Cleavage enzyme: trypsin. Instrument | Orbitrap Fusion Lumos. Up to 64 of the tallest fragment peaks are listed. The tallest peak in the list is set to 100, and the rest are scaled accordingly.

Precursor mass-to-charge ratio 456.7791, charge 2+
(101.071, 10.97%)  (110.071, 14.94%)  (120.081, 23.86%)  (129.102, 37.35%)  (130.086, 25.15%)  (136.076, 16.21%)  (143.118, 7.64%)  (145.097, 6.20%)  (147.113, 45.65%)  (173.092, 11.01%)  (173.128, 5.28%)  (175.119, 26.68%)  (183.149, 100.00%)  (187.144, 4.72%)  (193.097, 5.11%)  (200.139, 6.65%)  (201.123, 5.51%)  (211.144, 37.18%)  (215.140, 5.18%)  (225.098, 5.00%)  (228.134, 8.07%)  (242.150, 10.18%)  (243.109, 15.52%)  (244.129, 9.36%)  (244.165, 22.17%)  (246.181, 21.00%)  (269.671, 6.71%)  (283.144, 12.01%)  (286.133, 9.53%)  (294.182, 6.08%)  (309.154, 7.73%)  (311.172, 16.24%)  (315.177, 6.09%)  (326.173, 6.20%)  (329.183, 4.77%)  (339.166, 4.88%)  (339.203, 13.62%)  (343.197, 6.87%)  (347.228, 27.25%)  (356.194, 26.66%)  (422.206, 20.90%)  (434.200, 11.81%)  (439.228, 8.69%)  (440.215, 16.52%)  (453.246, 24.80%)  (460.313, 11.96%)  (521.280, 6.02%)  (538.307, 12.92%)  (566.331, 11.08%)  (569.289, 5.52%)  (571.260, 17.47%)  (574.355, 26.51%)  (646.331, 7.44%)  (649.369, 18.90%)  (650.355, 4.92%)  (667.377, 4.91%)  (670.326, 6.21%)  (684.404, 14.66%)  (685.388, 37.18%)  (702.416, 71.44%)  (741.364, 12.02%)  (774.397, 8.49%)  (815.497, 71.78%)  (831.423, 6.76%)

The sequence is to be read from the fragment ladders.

The precursor m/z of 456.7791 at charge 2+ translates to a neutral mass of 911.544 Da.

Series: y; read from: C-terminus; start: water plus a proton (19.018):
y1 147.113: +128.095 = K
y2 246.181: +99.068 = V
y3 347.228: +101.047 = T
y4 460.313: +113.085 = L/I
y5 574.355: +114.042 = N
y6 702.416: +128.061 = Q
y7 815.497: +113.081 = L/I
The gap from the last y ion to the whole peptide (MH+) is 97.05, which corresponds to P

Series: b; read from: N-terminus; start: a proton (1.007):
b2 211.144: +210.137 = a mass that would fit L/I + P
b3 339.203: +128.059 = Q
b4 453.246: +114.043 = N
b5 566.331: +113.085 = L/I
b6 667.377: +101.046 = T
Mass difference, last b ion to MH+ minus H2O: 227.16 = a mass that would fit K + V

Peptide matched to the spectrum: PLQNITVK, computed mass 911.544 Da. The ladders do not distinguish L from I.

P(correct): 99%
Fragment assignments: immonium Q (101.07), y1-H2O (129.10), y1-NH3 (130.09), y1 (147.11), int TV-CO (173.13), a2 (183.15), int IT-CO (187.14), int NI-CO (200.14), int TV (201.12), b2 (211.14), int IT (215.14), int NI (228.13), int LQ (242.15), int QN (243.11), y2 (246.18), int NIT-H2O (311.17), int NIT (329.18), b3 (339.20), y6-NH3++ (343.20), y3 (347.23), int LQN (356.19), b4 (453.25), y4 (460.31), b5 (566.33), y5 (574.36), b6-H2O (649.37), b6-NH3 (650.36), b6 (667.38), y6-H2O (684.40), y6-NH3 (685.39), y6 (702.42), y7 (815.50)